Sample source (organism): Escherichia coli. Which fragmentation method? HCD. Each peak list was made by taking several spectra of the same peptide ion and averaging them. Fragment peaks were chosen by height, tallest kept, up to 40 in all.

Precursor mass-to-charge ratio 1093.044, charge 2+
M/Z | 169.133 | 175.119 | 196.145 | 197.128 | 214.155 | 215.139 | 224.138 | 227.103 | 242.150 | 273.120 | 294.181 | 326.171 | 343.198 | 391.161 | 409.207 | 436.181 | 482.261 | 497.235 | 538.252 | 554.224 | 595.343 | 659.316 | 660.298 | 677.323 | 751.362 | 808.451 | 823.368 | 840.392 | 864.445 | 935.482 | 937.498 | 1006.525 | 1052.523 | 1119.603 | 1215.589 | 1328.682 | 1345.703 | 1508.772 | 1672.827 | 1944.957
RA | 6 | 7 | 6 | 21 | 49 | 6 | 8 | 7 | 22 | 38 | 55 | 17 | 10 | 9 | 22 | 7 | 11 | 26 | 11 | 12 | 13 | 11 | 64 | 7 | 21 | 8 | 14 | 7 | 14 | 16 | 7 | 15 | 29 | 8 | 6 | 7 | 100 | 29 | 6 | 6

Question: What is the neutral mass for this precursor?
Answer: Take the m/z, subtract 1.00728, multiply what remains by 2, and you get 2184.073 Da.

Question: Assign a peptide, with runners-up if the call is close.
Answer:
- QITGNYYPELAALNVEN(+0.98)FK, very high

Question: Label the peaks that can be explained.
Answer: 197.128 is internal IT-18 | 214.155 is a2 | 215.139 is internal IT | 224.138 is b2-18 | 227.103 is internal PE | 242.150 is b2 | 273.120 is internal TGN | 294.181 is y2 | 326.171 is b3-17 | 343.198 is b3 | 409.207 is y3 | 436.181 is internal TGNY | 482.261 is internal PELAA | 497.235 is b5-17 | 538.252 is y4 | 595.343 is internal PELAAL | 659.316 is b6-18 | 660.298 is b6-17 | 677.323 is b6 | 751.362 is y6 | 823.368 is b7-17 | 840.392 is b7 | 864.445 is y7 | 935.482 is y8 | 1006.525 is y9 | 1119.603 is y10 | 1328.682 is y12-17 | 1345.703 is y12 | 1508.772 is y13

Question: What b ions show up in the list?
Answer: b2, b3, b6 and b7.

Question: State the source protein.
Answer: Outer membrane protein TolC (tolC, P02930), residues 206 to 224.

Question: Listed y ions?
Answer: y2, y3, y4, y6, y7, y8, y9, y10, y12 and y13.

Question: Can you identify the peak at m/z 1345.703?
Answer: The peak at m/z 1345.703 is assigned to y12, which represents the last 12 residues (PELAALNVENFK), charge 1+.